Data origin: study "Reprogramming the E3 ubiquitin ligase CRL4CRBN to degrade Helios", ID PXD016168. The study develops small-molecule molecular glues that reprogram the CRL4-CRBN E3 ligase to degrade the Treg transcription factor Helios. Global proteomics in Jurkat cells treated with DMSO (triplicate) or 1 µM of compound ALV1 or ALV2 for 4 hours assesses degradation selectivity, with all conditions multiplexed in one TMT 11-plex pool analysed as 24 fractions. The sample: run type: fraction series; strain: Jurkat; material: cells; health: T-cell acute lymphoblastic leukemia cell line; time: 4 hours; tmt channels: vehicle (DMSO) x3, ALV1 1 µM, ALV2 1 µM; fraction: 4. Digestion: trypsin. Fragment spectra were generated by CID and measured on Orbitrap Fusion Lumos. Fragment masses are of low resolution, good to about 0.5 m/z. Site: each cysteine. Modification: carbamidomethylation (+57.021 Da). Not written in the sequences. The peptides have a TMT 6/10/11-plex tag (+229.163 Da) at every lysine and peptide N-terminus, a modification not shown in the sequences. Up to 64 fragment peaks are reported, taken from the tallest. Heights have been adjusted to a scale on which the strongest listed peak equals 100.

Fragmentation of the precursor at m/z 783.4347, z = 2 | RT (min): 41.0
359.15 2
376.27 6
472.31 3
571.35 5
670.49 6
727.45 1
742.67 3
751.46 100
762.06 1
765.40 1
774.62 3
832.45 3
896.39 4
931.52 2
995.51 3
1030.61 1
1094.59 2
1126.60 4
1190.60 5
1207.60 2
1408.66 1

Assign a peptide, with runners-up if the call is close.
{"EIVVGSNM(ox)DK": "99%"}

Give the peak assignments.
376.27  y1
472.31  b2
571.35  b3
670.49  b4
727.45  b5
774.62  parent-H2O^2
896.39  y6
995.51  y7
1094.59  y8